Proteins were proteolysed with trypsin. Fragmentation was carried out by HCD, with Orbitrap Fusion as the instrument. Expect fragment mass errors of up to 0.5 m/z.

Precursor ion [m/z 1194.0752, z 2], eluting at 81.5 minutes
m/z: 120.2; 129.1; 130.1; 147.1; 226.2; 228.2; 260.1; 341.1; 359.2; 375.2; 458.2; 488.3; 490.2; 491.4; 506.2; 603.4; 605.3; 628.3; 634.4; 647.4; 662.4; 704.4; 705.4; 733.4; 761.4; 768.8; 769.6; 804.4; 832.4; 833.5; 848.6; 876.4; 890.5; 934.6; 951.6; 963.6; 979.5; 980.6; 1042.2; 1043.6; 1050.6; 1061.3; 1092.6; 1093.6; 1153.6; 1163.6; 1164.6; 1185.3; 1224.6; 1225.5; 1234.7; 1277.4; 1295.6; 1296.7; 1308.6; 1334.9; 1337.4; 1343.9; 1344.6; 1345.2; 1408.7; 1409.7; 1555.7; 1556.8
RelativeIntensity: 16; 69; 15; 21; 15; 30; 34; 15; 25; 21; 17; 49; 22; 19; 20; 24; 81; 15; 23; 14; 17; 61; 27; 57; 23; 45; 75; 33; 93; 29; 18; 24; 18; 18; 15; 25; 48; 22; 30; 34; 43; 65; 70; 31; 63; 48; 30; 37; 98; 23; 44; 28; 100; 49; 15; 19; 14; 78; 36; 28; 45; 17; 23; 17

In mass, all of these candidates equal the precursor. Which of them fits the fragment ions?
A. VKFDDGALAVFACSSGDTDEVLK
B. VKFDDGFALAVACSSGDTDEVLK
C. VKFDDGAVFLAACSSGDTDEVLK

VKFDDGAVFLAACSSGDTDEVLK, choice C. The counts of b and y ions that match are 20 for A, 19 for B and 26 for C.

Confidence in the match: 99%
Peak assignments:
120.2  imm. F
129.1  y1-18
147.1  y1
228.2  b2
260.1  y2
359.2  y3
375.2  b3
488.3  y4
490.2  b4
603.4  y5
605.3  b5
634.4  a6
662.4  b6
704.4  y6
733.4  b7
804.4  a8
832.4  b8
833.5  b8 isotope
876.4  y8
951.6  a9
963.6  y9
979.5  b9
980.6  b9 isotope
1050.6  y10
1092.6  b10
1093.6  b10 isotope
1153.6  y11
1163.6  b11
1164.6  b11 isotope
1185.3  prec-18^2
1224.6  y12
1225.5  y12 isotope
1234.7  b12
1295.6  y13
1296.7  y13 isotope
1408.7  y14
1409.7  y14 isotope
1555.7  y15
1556.8  y15 isotope